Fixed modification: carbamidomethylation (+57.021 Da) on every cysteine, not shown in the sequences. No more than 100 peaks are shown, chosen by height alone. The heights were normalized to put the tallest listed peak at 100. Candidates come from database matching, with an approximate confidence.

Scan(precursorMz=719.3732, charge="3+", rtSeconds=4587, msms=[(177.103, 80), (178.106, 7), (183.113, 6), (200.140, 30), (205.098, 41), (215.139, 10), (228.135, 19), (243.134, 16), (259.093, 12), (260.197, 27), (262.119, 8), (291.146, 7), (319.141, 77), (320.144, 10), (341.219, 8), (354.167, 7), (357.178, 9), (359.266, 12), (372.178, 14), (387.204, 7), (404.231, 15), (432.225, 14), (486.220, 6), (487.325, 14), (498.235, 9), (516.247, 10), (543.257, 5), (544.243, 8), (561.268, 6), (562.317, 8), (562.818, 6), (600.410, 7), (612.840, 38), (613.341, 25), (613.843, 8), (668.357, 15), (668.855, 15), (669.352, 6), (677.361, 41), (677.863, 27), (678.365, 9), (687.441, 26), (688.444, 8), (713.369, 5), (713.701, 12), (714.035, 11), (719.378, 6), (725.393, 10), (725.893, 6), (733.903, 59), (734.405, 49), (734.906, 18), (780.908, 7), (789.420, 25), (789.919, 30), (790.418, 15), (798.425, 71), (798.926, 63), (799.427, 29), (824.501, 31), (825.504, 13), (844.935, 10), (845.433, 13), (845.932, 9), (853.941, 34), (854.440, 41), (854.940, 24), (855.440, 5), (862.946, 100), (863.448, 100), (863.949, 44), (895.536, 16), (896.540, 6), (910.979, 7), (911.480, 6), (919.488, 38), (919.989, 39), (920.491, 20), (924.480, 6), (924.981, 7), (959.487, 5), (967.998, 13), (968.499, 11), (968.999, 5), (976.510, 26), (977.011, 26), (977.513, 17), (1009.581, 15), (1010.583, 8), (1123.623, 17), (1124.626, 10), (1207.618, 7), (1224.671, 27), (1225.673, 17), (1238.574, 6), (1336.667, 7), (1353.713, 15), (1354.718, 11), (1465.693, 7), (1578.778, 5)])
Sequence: GFNLEELETNNAHSIQVLK
Confidence: secure
Modifications: none
Theoretical neutral mass: 2155.0909 Da
Precursor mass error: +3.2 ppm
Cleavages seen: 16 of 18
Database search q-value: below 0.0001
Source protein: Guanine nucleotide-binding protein-like 3 (Gnl3, A0A9J7F2E1)
Position in protein: 426-444
Order taken from the database: G1-F2, L18-K19
Fragment matches: 862.946 -> y15^2, 863.448 -> y15^2 13C, 177.103 -> a2, 319.141 -> b3, 798.425 -> y14^2, 798.926 -> y14^2 13C, 733.903 -> y13^2, 734.405 -> y13^2 13C, 863.949 -> y15^2 13C2, 205.098 -> b2, 854.440 -> y15-17^2, 677.361 -> y12^2, 919.989 -> y16^2 13C, 919.488 -> y16^2, 612.840 -> y11^2, 853.941 -> y15-18^2, 824.501 -> y7, 789.919 -> y14-17^2, 200.140 -> internal-NL-28, 799.427 -> y14^2 13C2, 260.197 -> y2, 1224.671 -> y11, 677.863 -> y12^2 13C, 687.441 -> y6, 977.011 -> y17^2 13C, 976.510 -> y17^2, 789.420 -> y14-18^2, 613.341 -> y11^2 13C, 854.940 -> y15-17^2 13C, 920.491 -> y16^2 13C2, 228.135 -> internal-NL, 734.906 -> y13^2 13C2, 1123.623 -> y10, 977.513 -> y17^2 13C2, 1225.673 -> y11 13C, 243.134 -> internal-LE, 895.536 -> y8, 404.231 -> a4, 1009.581 -> y9, 668.855 -> y12-17^2, 1353.713 -> y12, 790.418 -> y14-17^2 13C, 668.357 -> y12-18^2, 487.325 -> y4, 432.225 -> b4, 372.178 -> internal-LEE, 825.504 -> y7 13C, 967.998 -> y17-17^2, 359.266 -> y3, 713.701 -> p-17^3, 259.093 -> internal-EE, 1354.718 -> y12 13C, 968.499 -> y17-17^2 13C, 714.035 -> p-17^3 13C, 320.144 -> b3 13C, 215.139 -> internal-LE-28, 725.393 -> y13-17^2, 1124.626 -> y10 13C, 678.365 -> y12^2 13C2, 357.178 -> internal-NLE, 688.444 -> y6 13C, 613.843 -> y11^2 13C2, 262.119 -> internal-FN, 341.219 -> internal-IQV, 562.317 -> y10^2, 1010.583 -> y9 13C, 544.243 -> b5-17, 354.167 -> internal-LEE-18, 910.979 -> y16-17^2, 600.410 -> y5, 178.106 -> a2 13C, 291.146 -> a3, 896.540 -> y8 13C, 911.480 -> y16-17^2 13C, 669.352 -> y12-17^2 13C, 561.268 -> b5, 486.220 -> internal-NLEE, 725.893 -> y13-17^2 13C, 562.818 -> y10^2 13C, 713.369 -> p-18^3, 968.999 -> y17-17^2 13C2, 543.257 -> b5-18, 855.440 -> y15-17^2 13C2

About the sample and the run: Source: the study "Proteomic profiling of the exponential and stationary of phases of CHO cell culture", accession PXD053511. Taxonomy: Cricetulus griseus. Proteolysis was carried out with trypsin. Acquisition details: instrument Orbitrap Eclipse, fragmentation HCD.